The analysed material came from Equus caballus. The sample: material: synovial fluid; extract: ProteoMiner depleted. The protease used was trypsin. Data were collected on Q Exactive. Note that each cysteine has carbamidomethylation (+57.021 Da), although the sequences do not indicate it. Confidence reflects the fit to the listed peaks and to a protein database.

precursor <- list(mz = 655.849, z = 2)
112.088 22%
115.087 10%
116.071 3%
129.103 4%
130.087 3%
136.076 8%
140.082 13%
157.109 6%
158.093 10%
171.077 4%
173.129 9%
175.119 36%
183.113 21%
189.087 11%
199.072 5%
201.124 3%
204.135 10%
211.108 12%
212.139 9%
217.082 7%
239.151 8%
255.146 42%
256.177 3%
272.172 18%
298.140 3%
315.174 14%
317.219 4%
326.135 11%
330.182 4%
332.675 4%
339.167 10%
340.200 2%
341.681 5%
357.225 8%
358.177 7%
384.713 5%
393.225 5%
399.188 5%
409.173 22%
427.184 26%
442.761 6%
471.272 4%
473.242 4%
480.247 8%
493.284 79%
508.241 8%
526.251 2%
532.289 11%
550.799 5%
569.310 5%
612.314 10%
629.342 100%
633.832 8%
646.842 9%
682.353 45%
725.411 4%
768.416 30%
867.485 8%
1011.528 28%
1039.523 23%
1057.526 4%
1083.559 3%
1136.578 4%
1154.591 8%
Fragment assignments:
m/z 175.119: y1
m/z 272.172: y2
m/z 532.289: y4
m/z 629.342: y5
m/z 315.174: y5++
m/z 393.225: y6++
m/z 442.761: y7++
m/z 493.284: y8++
m/z 550.799: y9++
m/z 211.108: b2
m/z 326.135: b3
m/z 427.184: b4
m/z 526.251: b5
m/z 682.353: b6
m/z 341.681: b6++
m/z 1039.523: b9
m/z 1136.578: b10
m/z 157.109: y1-H2O
m/z 158.093: y1-NH3
m/z 255.146: y2-NH3
m/z 612.314: y5-NH3
m/z 768.416: y6-NH3
m/z 384.713: y6-NH3++
m/z 867.485: y7-NH3
m/z 1083.559: y9-NH3
m/z 409.173: b4-H2O
m/z 508.241: b5-H2O
m/z 332.675: b6-H2O++
m/z 183.113: a2
m/z 298.140: a3
m/z 399.188: a4
m/z 1011.528: a9
m/z 646.842: prec-H2O++
m/z 173.129: int(TV-CO)
m/z 189.087: int(DT-CO)
m/z 199.072: int(DT-H2O)
m/z 201.124: int(TV)
m/z 217.082: int(DT)
m/z 256.177: int(VR)
m/z 357.225: int(TVR)
m/z 358.177: int(PPY)
m/z 112.088: imm(R-NH3)
m/z 136.076: imm(Y)
Best match: [Gln->pyro-Glu]-QVDTVRPPYPR - almost certain
Monoisotopic mass: 1309.6779 Da
Explained intensity: 84%
Taxon: Equus caballus
Residues whose order the peaks leave open: Q1-V2, P8-Y9